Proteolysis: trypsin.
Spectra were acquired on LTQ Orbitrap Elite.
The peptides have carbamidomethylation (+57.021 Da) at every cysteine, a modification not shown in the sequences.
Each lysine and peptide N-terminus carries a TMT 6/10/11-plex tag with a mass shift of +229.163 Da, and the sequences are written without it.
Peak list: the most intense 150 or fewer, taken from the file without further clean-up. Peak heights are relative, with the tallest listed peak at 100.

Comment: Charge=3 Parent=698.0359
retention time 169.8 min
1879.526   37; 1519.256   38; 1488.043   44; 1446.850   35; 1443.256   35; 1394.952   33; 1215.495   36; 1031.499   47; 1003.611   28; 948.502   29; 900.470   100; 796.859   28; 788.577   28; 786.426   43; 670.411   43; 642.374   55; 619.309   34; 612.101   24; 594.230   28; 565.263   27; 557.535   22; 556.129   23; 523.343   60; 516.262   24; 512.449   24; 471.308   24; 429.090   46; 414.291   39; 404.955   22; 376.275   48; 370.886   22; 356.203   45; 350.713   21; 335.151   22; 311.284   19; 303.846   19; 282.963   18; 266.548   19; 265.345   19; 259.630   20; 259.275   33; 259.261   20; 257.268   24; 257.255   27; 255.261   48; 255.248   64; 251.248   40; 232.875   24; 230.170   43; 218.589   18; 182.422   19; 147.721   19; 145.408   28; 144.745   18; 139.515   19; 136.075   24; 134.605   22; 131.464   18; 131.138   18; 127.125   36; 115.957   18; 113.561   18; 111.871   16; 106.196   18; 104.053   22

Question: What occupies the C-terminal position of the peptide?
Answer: K, lysine.

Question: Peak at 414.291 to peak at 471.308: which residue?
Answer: A difference of 57.017 is observed; it matches glycine (G), residue mass 57.021.

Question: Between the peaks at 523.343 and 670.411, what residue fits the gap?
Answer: Measured gap 147.068 versus residue mass 147.068: a match to phenylalanine (F).

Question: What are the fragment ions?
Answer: 376.28 y1, 523.34 y2, 670.41 y3, 948.50 y5, 414.29 b2, 471.31 b3, 642.37 b5, 786.43 b7, 900.47 b8, 1031.50 b9, 104.05 immonium M, 136.08 immonium Y, 230.17 intact tag, 127.13 reporter ion, 131.14 reporter ion

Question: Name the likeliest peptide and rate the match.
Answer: {"ALGGNSGNMIYDFFK": "firm"}

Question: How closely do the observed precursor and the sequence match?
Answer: Calculated m/z: 698.0361; error: -0.3 ppm.

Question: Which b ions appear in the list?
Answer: b2, b3, b5, b7, b8 and b9.

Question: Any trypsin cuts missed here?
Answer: Zero missed sites.